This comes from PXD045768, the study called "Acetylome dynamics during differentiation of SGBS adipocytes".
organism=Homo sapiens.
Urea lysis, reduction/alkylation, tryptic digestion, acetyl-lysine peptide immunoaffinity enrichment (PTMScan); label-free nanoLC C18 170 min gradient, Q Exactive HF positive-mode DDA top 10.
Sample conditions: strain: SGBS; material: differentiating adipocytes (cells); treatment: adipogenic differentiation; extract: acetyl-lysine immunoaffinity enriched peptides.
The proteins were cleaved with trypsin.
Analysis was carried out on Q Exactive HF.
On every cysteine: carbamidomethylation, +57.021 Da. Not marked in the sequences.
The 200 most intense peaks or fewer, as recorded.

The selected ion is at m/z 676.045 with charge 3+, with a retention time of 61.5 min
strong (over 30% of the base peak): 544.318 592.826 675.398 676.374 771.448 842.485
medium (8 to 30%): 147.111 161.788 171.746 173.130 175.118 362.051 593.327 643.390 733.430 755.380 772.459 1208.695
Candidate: GAFDK[Acetyl]TRPVVAAGAVGLAQR, high
Mods: acetylation on K5 | Monoisotopic mass: 2025.1120 Da | Explained intensity: 53% | Cleavages seen: 7 of 19 | Source protein: Medium-chain specific acyl-CoA dehydrogenase, mitochondrial (ACADM, P11310) | Protein positions: 275-294 | Protein's organism: Homo sapiens | Peptide ends: one end was not made by the enzyme | Stretches of unproven order: G1-K5, T6-R7, P8-A11, G13-A14, G16-Q19
Fragment assignments:
| m/z | ion |
|---|---|
| 175.118 | y1 |
| 544.318 | y5 |
| 643.390 | y6 |
| 771.448 | y8 |
| 842.485 | y9 |
| 1208.695 | y13 |
| 733.430 | y15++ |
| 592.826 | b11++ |
| 593.327 | b11++ M+1 |